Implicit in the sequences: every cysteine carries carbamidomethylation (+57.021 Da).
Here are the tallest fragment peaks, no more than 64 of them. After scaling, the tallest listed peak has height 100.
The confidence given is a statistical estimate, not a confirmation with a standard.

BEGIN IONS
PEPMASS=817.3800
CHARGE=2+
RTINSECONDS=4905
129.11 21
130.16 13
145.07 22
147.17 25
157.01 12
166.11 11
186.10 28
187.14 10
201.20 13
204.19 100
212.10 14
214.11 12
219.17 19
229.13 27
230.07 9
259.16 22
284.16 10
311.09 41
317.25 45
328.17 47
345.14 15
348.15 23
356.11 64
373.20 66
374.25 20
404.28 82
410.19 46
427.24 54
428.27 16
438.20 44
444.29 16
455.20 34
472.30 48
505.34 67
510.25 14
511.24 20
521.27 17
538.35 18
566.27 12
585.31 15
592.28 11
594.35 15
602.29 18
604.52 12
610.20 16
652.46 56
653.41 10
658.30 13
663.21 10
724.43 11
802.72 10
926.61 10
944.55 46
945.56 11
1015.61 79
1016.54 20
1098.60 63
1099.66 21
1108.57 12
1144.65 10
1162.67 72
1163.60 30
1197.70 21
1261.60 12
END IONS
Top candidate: SGNNVM(+15.99)AEYFTSLGK
Confidence: very high
Could also be: none in contention
Chemical formula: C70H108N18O25S
Monoisotopic mass: 1632.7454 Da
Protein: Uncharacterized protein (FOXG_17014, A0A0J9WBF3)
Protein positions: 176-190
Residues the ladder does not order: S1-G2, E8-Y9
Assignments:
147.17: y1
204.19: y2
317.25: y3
404.28: y4
505.34: y5
652.46: y6
944.55: y8
1015.61: y9
1162.67: y10
1261.60: y11
145.07: b2
259.16: b3
373.20: b4
472.30: b5
129.11: y1-H2O
186.10: y2-H2O
356.11: b4-NH3
455.20: b5-NH3
602.29: b6-NH3
345.14: a4
444.29: a5
374.25: b4 isotope
653.41: y6 isotope
945.56: y8 isotope
1016.54: y9 isotope
1163.60: y10 isotope

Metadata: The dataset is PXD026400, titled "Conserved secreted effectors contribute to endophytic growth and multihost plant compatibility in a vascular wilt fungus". The material is from Fusarium oxysporum f. sp. lycopersici 4287. Conditions of this sample: strain: 4287; extract: secreted proteins, 3 kDa cutoff concentrate, in-gel trypsin digest. Digestion: trypsin. The instrument was LTQ Orbitrap Elite. Low-resolution MS/MS; allow 0.5 m/z on fragment masses.